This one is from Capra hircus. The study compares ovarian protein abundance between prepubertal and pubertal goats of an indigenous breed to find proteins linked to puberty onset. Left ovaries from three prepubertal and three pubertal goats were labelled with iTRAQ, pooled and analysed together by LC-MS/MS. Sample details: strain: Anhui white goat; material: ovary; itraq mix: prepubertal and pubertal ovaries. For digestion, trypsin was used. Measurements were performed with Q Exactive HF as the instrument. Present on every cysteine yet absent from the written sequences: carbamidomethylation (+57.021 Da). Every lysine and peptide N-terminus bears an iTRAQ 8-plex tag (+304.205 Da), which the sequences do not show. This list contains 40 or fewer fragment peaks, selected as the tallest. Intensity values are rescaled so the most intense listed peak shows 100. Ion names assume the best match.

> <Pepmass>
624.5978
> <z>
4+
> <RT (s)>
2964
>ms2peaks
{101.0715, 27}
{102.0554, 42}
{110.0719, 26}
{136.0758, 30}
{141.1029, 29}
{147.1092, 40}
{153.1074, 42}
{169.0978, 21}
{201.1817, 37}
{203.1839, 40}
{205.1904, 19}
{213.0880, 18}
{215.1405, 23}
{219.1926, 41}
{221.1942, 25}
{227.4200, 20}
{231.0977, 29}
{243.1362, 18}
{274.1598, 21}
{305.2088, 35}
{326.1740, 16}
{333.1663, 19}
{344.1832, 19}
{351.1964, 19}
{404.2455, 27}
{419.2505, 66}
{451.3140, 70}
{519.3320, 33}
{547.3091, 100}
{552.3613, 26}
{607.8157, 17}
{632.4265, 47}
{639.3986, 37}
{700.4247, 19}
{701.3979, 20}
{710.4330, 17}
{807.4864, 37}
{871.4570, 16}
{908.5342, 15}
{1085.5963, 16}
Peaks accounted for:
451.3140	y1
552.3613	y2
639.3986	y3
710.4330	y4
807.4864	y5
404.2455	y5^2+
908.5342	y6
419.2505	b1
547.3091	b2
701.3979	b4
871.4570	b6-18
1085.5963	b8-18
344.1832	int(LTE)
101.0715	imm(Q)
102.0554	imm(E)
305.2088	whole tag
Suggested sequence: NQPGSTLTEILETPASTK
Certainty: confident, 99%
Molecular formula: C94[13C]14H183N27[15N]2O37
Precursor error: -4.8 ppm
Explained intensity: 47%
Cleavages seen: 9 of 17
Residues whose order the peaks leave open: P3-G4, S5-E12